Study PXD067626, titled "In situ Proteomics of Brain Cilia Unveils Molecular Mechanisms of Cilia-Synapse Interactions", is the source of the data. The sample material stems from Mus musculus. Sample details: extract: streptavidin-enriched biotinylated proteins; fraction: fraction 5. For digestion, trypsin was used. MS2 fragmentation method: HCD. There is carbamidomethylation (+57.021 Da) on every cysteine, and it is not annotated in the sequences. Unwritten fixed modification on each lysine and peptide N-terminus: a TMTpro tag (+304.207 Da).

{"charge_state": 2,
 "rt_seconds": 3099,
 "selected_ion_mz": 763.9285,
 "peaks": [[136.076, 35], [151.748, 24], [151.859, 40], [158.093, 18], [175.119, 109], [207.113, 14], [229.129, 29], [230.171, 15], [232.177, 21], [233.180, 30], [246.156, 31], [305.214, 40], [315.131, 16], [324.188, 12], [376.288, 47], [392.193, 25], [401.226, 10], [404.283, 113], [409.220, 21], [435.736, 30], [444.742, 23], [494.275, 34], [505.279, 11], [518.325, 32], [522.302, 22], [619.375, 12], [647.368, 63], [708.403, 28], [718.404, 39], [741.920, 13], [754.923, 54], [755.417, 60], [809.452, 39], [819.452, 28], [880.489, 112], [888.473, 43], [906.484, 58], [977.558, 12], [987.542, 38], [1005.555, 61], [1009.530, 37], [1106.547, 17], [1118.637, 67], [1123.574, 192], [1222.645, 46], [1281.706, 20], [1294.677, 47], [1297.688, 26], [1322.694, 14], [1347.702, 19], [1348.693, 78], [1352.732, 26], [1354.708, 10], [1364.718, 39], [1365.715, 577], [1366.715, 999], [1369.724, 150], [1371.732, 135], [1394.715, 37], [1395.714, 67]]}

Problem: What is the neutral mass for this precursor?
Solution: Taking the proton mass 1.00728 off the m/z and then multiplying by 2 gives 1525.842 Da.

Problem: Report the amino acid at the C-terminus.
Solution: Arginine, written R.

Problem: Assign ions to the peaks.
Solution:
y1 +R 175.119
y2 +A 246.156
y3 +Y 409.220
y4 +L 522.302
y6 +SV 708.403
y7 +T 809.452
y8 +A 880.489
y9 +E 1009.530
y10 +N 1123.574
b1 +V 404.283
b2 +N 518.325
b3 +E 647.368
b4 +A 718.404
b5 +T 819.452
b6 +S 906.484
b7 +V 1005.555
b8 +L 1118.637
b9 +Y 1281.706
b10 +A 1352.732
y1-NH3 158.093
y2-NH3 229.129
y3-NH3 392.193
y10-NH3 1106.547
b6-H2O 888.473
b7-H2O 987.542
a1 376.288
a3 619.375
a7 977.558
parent-H2O^2+ 754.923
parent-NH3^2+ 755.417
internal NEA 315.131
Y immonium 136.076
tag ion 305.214

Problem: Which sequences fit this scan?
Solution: VNEATSVLYAR (prob. 0.99)

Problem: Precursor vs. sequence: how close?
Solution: The calculated m/z is 763.9285, so the error is 0.0 ppm.

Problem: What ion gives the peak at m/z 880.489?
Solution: m/z 880.489: y8, the last 8 residues (ATSVLYAR), charge 1+.